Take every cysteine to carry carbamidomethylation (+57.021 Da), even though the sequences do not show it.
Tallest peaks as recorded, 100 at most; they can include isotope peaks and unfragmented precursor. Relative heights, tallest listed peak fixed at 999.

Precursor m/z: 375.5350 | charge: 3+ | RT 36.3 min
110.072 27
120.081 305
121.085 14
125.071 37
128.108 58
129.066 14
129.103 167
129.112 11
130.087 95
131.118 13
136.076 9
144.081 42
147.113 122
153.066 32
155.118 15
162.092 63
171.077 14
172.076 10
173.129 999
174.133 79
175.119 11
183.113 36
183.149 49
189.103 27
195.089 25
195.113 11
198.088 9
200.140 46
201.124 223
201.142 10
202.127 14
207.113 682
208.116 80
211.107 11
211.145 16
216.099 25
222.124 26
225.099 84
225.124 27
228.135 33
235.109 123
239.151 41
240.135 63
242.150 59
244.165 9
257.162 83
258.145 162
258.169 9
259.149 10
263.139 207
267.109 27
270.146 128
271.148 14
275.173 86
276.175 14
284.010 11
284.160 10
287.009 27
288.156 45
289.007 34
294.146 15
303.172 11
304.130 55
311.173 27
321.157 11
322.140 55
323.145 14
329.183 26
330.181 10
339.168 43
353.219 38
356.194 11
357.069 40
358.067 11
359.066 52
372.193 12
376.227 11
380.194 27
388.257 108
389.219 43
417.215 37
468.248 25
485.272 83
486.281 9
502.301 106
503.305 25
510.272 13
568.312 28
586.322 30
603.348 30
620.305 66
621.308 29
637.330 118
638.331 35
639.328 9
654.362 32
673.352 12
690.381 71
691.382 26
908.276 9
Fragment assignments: y1 (147.113); y2 (275.173); y3 (388.257); y4 (502.301); y5 (603.348); y6 (690.381); b2 (201.124); b3 (288.156); y1-H2O (129.103); y1-NH3 (130.087); y2-H2O (257.162); y2-NH3 (258.145); y4-NH3 (485.272); y5-NH3 (586.322); y6-NH3 (673.352); b2-H2O (183.113); b3-H2O (270.146); b4-H2O (417.215); a2 (173.129); TN-H2O internal (198.088); NL-CO internal (200.140); SF-CO internal (207.113); TN internal (216.099); NL internal (228.135); SF internal (235.109); LQ internal (242.150); SFS-H2O internal (304.130); TNL-H2O internal (311.173); SFS internal (322.140); TNL internal (329.183); NLQ internal (356.194); imm(F) (120.081); imm(F)+i (121.085); a2+i (174.133); NL-CO internal+i (201.142); b2+i (202.127); SF-CO internal+i (208.116); y2-NH3+i (259.149); b3-H2O+i (271.148); y2+i (276.175); SFS internal+i (323.145); y4+i (503.305); y6+i (691.382)
ID: SLSFSTNLQK
Probability: 99%
Elemental formula: C49H81N13O17
Theoretical neutral mass: 1123.5873 Da
Error: -3.7 ppm

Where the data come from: The sample was taken from Homo sapiens. Protein cleavage by trypsin. Fragmented using HCD.